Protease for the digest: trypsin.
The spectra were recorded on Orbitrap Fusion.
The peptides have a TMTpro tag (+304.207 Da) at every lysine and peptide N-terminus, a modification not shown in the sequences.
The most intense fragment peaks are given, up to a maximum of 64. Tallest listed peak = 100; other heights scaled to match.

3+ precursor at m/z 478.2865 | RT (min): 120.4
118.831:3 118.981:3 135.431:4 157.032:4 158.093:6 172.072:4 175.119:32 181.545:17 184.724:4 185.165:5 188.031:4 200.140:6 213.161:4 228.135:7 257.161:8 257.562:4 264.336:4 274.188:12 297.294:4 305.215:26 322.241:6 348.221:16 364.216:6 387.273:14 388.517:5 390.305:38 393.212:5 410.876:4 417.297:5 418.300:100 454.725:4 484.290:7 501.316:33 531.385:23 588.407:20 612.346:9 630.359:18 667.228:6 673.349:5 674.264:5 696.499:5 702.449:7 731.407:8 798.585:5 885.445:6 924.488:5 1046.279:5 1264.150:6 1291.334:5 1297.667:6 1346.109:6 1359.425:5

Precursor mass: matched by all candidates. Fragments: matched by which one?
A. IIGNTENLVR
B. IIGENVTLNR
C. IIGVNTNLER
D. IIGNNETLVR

IIGNTENLVR, labeled A. b and y ions that find a matching peak: 10 for A, 4 for B, 4 for C and 8 for D.

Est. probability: 0.99
Matched peaks:
  175.119 y1
  274.188 y2
  387.273 y3
  501.316 y4
  630.359 y5
  731.407 y6
  418.300 b1
  531.385 b2
  588.407 b3
  702.449 b4
  158.093 y1-NH3
  257.161 y2-NH3
  484.290 y4-NH3
  612.346 y5-H2O
  885.445 y8-NH3
  390.305 a1
  172.072 int GN
  185.165 int LV-CO
  200.140 int NL-CO
  213.161 int LV
  228.135 int NL
  305.215 whole tag